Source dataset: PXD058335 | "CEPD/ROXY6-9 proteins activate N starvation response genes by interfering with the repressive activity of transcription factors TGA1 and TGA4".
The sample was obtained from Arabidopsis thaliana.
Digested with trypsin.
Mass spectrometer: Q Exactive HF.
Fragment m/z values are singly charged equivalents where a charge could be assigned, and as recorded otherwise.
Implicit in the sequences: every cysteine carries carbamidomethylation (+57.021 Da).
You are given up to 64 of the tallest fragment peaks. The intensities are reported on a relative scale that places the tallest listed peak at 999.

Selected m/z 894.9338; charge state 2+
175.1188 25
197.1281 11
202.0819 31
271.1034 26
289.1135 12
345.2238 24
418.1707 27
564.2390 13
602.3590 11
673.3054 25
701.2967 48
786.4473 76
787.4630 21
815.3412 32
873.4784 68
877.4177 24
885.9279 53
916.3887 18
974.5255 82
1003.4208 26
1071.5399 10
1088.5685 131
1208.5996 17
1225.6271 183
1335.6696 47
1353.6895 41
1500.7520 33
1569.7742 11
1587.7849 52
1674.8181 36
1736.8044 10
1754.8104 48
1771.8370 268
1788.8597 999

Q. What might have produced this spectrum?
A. NSSFQHNTSPSSGIGIR (99%)

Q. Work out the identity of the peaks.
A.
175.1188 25 y1
197.1281 11 unknown
202.0819 31 b2
271.1034 26 b3-H2O
289.1135 12 b3
345.2238 24 y3
418.1707 27 b4-H2O
564.2390 13 b5
602.3590 11 y6
673.3054 25 a6
701.2967 48 b6
786.4473 76 y8
787.4630 21 unknown
815.3412 32 b7
873.4784 68 y9
877.4177 24 unknown
885.9279 53 parent-H2O++
916.3887 18 b8
974.5255 82 y10
1003.4208 26 b9
1071.5399 10 y11-NH3
1088.5685 131 y11
1208.5996 17 y12-NH3
1225.6271 183 y12
1335.6696 47 y13-H2O
1353.6895 41 y13
1500.7520 33 y14
1569.7742 11 y15-H2O
1587.7849 52 y15
1674.8181 36 y16
1736.8044 10 unknown
1754.8104 48 unknown
1771.8370 268 unknown
1788.8597 999 parent

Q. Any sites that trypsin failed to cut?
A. None.

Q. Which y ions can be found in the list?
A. y1, y3, y6, y8, y9, y10, y11, y12, y13, y14, y15 and y16.